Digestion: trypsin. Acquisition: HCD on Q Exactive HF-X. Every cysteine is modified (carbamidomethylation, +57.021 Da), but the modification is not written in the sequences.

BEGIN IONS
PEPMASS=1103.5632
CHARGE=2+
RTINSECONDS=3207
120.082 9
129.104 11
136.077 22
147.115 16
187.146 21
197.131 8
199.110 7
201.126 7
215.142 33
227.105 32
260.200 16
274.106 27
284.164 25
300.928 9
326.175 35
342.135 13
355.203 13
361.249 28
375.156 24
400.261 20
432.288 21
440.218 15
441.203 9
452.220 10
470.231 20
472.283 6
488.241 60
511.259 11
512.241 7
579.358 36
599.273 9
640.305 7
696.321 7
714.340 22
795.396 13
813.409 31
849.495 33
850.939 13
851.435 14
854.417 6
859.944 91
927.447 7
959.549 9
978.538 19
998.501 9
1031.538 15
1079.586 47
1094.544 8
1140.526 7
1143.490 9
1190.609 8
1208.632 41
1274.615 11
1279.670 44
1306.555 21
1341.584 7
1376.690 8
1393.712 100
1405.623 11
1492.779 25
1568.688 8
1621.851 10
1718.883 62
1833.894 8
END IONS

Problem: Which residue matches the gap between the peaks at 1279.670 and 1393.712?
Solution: Delta = 114.042; match: asparagine (N) (residue mass 114.043).

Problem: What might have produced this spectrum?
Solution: {"LTSADPEVNAETEGNVFATLK": "99%"}

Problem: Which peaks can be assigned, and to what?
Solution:
mz,ion
120.082,immonium F
129.104,y1-H2O
147.115,y1
187.146,a2
197.131,b2-H2O
199.110,internal-PE-CO
215.142,b2
227.105,internal-PE
260.200,y2
274.106,internal-SAD
284.164,b3-H2O
326.175,internal-PEV
342.135,internal-DPE
355.203,b4-H2O
361.249,y3
375.156,internal-TSAD
432.288,y4
440.218,internal-PEVN
441.203,internal-DPEV
470.231,b5-H2O
488.241,b5
511.259,internal-PEVNA
579.358,y5
640.305,internal-PEVNAE
714.340,b7
795.396,b8-H2O
813.409,b8
849.495,y8
850.939,y16-H2O 2+
851.435,y16-NH3 2+
859.944,y16 2+
927.447,b9
978.538,y9
998.501,b10
1079.586,y10
1208.632,y11
1279.670,y12
1376.690,y13-NH3
1393.712,y13
1492.779,y14
1718.883,y16
1833.894,y17

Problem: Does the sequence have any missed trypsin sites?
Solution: None.

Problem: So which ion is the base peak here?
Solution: Identity of m/z 1393.712: y13 - the last 13 residues (NAETEGNVFATLK), charge 1+.

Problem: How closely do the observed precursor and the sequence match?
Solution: The calculated m/z is 1103.5473, so the error is +14.4 ppm.

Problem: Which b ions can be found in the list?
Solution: b2, b5, b7, b8, b9 and b10.